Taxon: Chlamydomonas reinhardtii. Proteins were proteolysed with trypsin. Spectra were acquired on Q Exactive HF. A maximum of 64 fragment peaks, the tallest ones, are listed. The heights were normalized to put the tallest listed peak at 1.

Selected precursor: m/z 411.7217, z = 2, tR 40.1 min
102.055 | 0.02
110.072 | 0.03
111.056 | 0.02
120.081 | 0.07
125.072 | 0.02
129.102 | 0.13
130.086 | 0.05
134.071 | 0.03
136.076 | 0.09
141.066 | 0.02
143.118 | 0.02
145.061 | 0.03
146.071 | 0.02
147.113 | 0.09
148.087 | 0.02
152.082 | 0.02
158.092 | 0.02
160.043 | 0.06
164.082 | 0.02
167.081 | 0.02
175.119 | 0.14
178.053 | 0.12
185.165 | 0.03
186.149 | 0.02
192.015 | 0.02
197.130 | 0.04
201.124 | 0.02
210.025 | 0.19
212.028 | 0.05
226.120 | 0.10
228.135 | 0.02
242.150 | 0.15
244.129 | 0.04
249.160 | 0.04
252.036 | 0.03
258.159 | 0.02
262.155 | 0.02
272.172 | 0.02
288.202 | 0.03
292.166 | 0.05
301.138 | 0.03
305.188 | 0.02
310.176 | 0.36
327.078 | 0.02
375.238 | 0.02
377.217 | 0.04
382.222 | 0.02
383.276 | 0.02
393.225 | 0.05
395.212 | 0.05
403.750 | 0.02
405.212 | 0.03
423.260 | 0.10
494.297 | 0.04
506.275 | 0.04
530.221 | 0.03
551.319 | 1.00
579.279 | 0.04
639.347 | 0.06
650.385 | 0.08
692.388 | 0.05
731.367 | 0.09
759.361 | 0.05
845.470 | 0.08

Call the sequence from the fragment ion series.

With m/z 411.7217 and charge 2+, the precursor has a neutral mass of 821.429 Da.

y-ion ladder, read starting at the C-terminus, from H2O plus a proton (19.018):
y1 147.113: +128.095 = K
y2 310.176: +163.063 = Y
y3 423.260: +113.084 = L/I
y4 494.297: +71.037 = A
y5 551.319: +57.022 = G
y6 650.385: +99.066 = V
Step from the last y ion to MH+: 172.05 = a gap that fits D + G (order open)

These singly charged ions give only part of the sequence: <172.05>VGALYK. Each L may be isoleucine.

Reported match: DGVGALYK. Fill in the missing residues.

172.05: DG, 172.048 by calculation
The whole peptide comes to 821.428 Da, against 821.429 measured.

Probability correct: 0.99
Ion assignments: y1+ at 147.113 | y2+ at 310.176 | y3+ at 423.260 | y4+ at 494.297 | y5+ at 551.319 | y6+ at 650.385 | y1-H2O+ at 129.102 | y1-NH3+ at 130.086 | y2-H2O+ at 292.166 | a2+ at 145.061 | a3+ at 244.129 | internal-VGA at 228.135 | internal-GAL at 242.150 | internal-GALY at 405.212 | immonium Y at 136.076